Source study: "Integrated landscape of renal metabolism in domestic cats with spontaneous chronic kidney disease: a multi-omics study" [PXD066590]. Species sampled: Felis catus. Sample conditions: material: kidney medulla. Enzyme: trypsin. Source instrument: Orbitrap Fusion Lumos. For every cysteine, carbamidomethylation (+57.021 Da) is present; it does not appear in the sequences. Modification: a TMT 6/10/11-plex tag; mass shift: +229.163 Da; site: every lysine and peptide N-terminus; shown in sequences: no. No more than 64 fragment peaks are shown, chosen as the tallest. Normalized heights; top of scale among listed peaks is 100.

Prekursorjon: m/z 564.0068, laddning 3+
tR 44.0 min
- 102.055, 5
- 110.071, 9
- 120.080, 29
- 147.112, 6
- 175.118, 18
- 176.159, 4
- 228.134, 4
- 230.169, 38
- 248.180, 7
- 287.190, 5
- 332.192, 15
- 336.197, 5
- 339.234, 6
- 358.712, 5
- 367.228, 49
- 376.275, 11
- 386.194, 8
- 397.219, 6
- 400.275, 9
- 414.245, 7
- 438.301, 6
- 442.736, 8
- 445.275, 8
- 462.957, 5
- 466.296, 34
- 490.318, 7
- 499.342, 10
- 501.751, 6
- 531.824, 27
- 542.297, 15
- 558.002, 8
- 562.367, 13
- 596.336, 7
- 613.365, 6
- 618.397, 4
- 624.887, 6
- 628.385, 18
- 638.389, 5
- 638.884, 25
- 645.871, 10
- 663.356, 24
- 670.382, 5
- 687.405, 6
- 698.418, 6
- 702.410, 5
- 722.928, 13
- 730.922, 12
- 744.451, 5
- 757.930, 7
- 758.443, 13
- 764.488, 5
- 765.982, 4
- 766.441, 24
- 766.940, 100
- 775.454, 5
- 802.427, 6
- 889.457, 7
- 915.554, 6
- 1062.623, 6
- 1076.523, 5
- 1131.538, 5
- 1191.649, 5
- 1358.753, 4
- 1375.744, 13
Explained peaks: 175.118 [y1 +R], 414.245 [y4 +PAA], 915.554 [y7 +SGK], 1062.623 [y8 +F], 596.336 [y9 2+ +E], 645.871 [y10 2+ +V], 702.410 [y11 2+ +I], 287.190 [b1 +G], 400.275 [b2 +I], 499.342 [b3 +V], 628.385 [b4 +E], 775.454 [b5 +F], 638.884 [b8 2+ +SGK], 687.405 [b9 2+ +P], 722.928 [b10 2+ +A], 758.443 [b11 2+ +A], 397.219 [y4-NH3], 558.002 [precursor-H2O 3+], 102.055 [imm E], 120.080 [imm F], 230.169 [intact tag]
Putative IDs:
* GIVEFSGKPAAR [99%]
Elemental formula: C71[13C]8H130N18[15N]2O20
Calculated monoisotopic mass: 1688.9979 Da
Precursor mass error: +0.4 ppm
Bonds covered: 9 of 11
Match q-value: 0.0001
Protein: RRM domain-containing protein (NONO, A0ABI7X1L1)
Residues: 190-201
Species: Felis catus
Neutral mass: 1688.999 Da
Residues the ladder does not order: S6-K8